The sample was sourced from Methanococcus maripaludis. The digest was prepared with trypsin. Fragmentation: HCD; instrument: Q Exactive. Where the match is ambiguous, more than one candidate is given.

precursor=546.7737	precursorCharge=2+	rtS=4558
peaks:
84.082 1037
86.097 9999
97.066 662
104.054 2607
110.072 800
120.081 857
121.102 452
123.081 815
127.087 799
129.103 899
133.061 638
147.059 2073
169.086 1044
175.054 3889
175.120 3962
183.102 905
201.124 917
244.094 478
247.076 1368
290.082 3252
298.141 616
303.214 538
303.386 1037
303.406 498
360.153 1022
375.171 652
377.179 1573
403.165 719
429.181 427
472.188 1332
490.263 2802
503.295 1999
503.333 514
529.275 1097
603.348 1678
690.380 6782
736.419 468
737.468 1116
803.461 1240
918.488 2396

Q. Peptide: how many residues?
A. Residue count: 9.

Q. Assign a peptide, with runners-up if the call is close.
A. [Carbamyl]-MDISIISDR
Probability correct: 0.90

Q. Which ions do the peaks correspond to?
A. {"86.097": "Imm-L/I", "104.054": "Imm-M", "147.059": "a1+", "175.054": "b1+", "175.120": "y1+", "201.124": "internal-IS", "290.082": "b2+", "360.153": "y3-NH3+", "375.171": "a3+", "377.179": "y3+", "403.165": "b3+", "472.188": "b4-H2O+", "490.263": "y4+", "603.348": "y5+", "690.380": "y6+", "803.461": "y7+", "918.488": "y8+"}

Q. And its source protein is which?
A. Small ribosomal subunit protein eS24 (rps24e, P61193), residues 1 to 9.

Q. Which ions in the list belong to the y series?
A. y1, y3, y4, y5, y6, y7 and y8.